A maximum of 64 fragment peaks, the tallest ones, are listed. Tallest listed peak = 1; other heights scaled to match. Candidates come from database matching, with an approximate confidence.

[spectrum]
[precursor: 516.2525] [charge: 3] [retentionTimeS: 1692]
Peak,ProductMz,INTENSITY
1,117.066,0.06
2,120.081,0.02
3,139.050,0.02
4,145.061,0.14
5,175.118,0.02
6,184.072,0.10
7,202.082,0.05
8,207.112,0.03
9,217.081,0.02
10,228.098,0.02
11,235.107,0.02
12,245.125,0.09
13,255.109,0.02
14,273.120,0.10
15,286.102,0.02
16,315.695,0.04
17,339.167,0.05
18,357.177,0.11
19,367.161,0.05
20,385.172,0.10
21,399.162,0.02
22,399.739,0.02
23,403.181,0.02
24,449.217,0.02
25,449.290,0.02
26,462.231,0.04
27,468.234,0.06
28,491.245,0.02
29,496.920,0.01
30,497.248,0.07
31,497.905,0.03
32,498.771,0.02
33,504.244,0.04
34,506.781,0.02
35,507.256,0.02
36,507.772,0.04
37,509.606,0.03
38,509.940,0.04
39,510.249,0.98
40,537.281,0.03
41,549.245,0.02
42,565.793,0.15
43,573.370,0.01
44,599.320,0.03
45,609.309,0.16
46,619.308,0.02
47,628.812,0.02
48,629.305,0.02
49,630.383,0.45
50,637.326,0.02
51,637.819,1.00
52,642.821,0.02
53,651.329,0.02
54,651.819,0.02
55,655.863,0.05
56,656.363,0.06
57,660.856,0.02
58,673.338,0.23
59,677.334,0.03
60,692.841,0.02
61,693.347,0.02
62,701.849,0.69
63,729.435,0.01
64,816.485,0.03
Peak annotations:
175.118 y1 +R
549.245 y4 +NME
677.334 y5 +K
537.281 y8 2+ +PWI
565.793 y9 2+ +G
609.309 y10 2+ +S
637.819 y11 2+ +G
673.338 y12 2+ +A
701.849 y13 2+ +G
468.234 y13 3+
497.248 y14 3+ +S
145.061 b2 +GS
202.082 b3 +G
273.120 b4 +A
628.812 y11-H2O 2+
629.305 y11-NH3 2+
692.841 y13-H2O 2+
184.072 b3-H2O
255.109 b4-H2O
399.162 b6-H2O
491.245 b11-NH3 2+
117.066 a2
245.125 a4
510.249 p-H2O 3+
693.347 y13-H2O 2+ isotope
Top candidate: GSGAGSGPWIKNMER
How sure: confident
Mods: none | Calculated monoisotopic mass: 1545.7358 Da | Mass error: -0.1 ppm | Intensity explained: 72% | Cleavages seen: 10 of 14 | Residues whose order the peaks leave open: P8-I10, N12-E14

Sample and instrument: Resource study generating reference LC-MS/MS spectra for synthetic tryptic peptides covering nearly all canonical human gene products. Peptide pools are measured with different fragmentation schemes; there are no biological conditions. The sample: run type: standard. Precursors were fragmented using HCD. Origin: chemical peptide synthesis.